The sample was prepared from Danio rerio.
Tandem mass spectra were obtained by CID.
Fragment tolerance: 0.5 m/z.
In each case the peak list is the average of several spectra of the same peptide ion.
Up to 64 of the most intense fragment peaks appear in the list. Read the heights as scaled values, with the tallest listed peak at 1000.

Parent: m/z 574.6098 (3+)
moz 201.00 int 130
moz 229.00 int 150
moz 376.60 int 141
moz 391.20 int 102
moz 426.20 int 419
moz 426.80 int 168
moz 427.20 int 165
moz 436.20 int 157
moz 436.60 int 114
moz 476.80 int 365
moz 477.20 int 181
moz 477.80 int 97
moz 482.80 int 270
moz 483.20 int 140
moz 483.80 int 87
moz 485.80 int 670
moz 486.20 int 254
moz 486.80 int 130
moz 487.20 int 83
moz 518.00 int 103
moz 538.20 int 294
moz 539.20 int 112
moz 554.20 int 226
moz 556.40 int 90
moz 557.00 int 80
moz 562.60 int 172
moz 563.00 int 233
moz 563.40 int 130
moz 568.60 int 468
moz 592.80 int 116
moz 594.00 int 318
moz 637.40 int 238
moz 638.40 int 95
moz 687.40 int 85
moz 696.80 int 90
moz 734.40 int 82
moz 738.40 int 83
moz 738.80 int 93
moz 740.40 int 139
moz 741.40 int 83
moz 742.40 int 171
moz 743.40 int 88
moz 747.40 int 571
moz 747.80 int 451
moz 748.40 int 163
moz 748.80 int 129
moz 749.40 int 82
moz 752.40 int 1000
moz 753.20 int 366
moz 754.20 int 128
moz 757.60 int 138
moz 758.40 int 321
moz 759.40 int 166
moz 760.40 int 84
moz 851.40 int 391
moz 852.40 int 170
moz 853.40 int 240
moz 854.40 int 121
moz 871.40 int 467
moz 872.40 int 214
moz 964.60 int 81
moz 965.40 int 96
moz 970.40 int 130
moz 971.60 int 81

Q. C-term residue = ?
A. The residue is lysine (K).

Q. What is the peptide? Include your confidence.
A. DLTDELALVDVM[+15.9949]EDK 0.99

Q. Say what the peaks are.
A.
ion	m/z
b2+	229.00
y3+	391.20
y7++	426.20
b8++	436.20
b9-H2O++	476.80
y8++	482.80
b9++	485.80
y4+	538.20
y4+ 13C	539.20
prec-H2O+++	568.60
b11++	592.80
y5+	637.40
y5+ 13C	638.40
b6+	687.40
y12++	696.80
y13++	747.40
y6+	752.40
b7+	758.40
b7+ 13C	759.40
y7+	851.40
y7+ 13C	852.40
b8+	871.40
b8+ 13C	872.40
y8+	964.60
b9+	970.40
b9+ 13C	971.60

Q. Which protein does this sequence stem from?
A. L-lactate dehydrogenase A chain (ldha, Q9PVK5), residues 44 to 58.